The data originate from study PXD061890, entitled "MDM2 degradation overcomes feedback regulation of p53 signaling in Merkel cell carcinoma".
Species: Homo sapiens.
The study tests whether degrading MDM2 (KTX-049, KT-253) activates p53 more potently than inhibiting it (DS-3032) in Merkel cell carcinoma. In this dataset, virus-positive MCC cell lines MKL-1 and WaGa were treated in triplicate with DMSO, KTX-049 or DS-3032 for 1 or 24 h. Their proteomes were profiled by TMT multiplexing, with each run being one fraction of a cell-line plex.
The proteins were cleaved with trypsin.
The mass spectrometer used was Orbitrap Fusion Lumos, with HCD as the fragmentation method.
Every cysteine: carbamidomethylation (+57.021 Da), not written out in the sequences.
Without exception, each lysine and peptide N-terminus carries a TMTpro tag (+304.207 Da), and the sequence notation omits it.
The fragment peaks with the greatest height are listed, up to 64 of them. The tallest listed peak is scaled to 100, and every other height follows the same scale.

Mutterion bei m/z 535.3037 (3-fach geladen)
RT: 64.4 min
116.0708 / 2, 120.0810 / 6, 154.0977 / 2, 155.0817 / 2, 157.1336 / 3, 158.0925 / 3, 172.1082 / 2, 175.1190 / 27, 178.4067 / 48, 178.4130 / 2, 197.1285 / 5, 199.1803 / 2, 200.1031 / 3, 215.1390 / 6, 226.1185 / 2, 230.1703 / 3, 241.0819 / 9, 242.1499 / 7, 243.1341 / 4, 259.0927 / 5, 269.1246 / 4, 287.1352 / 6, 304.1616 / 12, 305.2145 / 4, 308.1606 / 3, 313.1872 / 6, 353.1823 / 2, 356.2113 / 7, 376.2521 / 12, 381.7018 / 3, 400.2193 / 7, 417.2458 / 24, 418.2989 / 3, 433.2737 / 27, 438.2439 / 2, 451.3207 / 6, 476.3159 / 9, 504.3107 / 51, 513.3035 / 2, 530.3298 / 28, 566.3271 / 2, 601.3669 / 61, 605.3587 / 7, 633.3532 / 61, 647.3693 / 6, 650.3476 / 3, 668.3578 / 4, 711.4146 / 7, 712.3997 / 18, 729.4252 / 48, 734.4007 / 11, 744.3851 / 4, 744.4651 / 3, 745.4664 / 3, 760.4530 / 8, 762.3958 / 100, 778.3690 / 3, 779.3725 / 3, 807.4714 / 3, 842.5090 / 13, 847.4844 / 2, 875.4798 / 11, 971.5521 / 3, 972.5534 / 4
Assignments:
b5 762.3958
b4 633.3532
y5 601.3669
b3 504.3107
y6 729.4252
y4 530.3298
y1 175.1190
b2 433.2737
y3 417.2458
y6-17 712.3997
y7 842.5090
y2 304.1616
b1 376.2521
a5 734.4007
b6 875.4798
a3 476.3159
int. EE-18 241.0819
y6-18^2+ 356.2113
y3-17 400.2193
a4 605.3587
y6-18 711.4146
int. LQ 242.1499
int. EL-28 215.1390
y2-17 287.1352
int. LQA 313.1872
int. EE 259.0927
tag ion 305.2145
b5-18 744.3851
int. EL 243.1341
y1-17 158.0925
y8 971.5521
int. QA 200.1031
a6 847.4844
int. QA-28 172.1082
y4-17 513.3035
Match: AGAEELQALLER (99%)
Molecular formula: C63[13C]7H119N17[15N]2O23; Monoisotopic mass: 1602.8902 Da; Mass error: -0.6 ppm; Explained intensity: 81%; From protein: E3 ubiquitin-protein ligase UBR3 (UBR3, Q6ZT12); Precursor neutral mass: 1602.889 Da; Stretches of unproven order: none